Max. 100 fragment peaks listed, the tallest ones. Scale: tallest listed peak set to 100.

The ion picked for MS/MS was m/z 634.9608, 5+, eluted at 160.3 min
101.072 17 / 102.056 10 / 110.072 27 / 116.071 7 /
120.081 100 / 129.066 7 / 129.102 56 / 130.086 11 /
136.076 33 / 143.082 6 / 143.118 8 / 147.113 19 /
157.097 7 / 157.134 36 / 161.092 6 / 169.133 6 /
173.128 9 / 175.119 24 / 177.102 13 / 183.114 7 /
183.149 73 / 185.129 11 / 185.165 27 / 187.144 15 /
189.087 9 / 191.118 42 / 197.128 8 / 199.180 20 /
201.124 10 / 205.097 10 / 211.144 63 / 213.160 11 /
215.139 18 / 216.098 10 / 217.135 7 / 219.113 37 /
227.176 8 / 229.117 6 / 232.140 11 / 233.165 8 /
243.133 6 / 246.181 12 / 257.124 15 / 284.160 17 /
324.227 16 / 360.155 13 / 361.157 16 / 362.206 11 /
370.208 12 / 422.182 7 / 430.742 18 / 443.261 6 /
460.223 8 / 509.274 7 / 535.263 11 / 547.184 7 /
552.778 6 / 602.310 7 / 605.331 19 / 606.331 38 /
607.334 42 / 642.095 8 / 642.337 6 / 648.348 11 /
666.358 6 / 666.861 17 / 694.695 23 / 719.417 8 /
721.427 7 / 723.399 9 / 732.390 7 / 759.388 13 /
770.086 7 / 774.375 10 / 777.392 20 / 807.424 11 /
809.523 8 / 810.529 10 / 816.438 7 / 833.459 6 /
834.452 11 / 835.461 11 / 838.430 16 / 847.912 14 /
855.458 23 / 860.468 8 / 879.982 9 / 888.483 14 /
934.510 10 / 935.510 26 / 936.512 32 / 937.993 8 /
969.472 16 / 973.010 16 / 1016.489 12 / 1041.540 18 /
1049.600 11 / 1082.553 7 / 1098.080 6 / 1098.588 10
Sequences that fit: {"ALPLIVGAQLIHADKLGEKVEDSTMPIRR": 0.99}
Modified residues: none | Chemical formula: C140H240N40O41S | Theoretical neutral mass: 3169.7645 Da | Precursor error: +1.0 ppm | Protein match: Heterochromatin protein 1-binding protein 3 (HP1BP3, Q5SSJ5) | Measured neutral mass: 3169.768 Da | Order not fixed by the main ion series: A1-L2, P3-I5, G7-Q9, A13-D14, K15-L16, G17-E18, E21-D22, S23-R28
What each peak is:
- y1, 175.12
- y7^2, 430.74
- y9^2, 552.78
- y10^2, 602.31
- y11^2, 666.36
- y13^2, 759.39
- y15^2, 879.98
- y17^2, 973.01
- y18^2, 1041.54
- y18^3, 694.70
- y19^2, 1098.08
- y19^3, 732.39
- y20^3, 770.09
- y23^3, 855.46
- y24^3, 888.48
- b2, 185.13
- y14-17^2, 807.42
- a2, 157.13
- Imm-Q, 101.07
- Imm-E, 102.06
- Imm-H, 110.07
- y19^2+i, 1098.59

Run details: The sample under study is from Homo sapiens. Conditions of this sample: material: peripheral blood mononuclear cells; treatment: inflammatory stimulation; extract: nuclear proteins; method: Q Exactive LC-MS/MS. Digestion of the proteins employed trypsin. MS/MS fragmentation: HCD.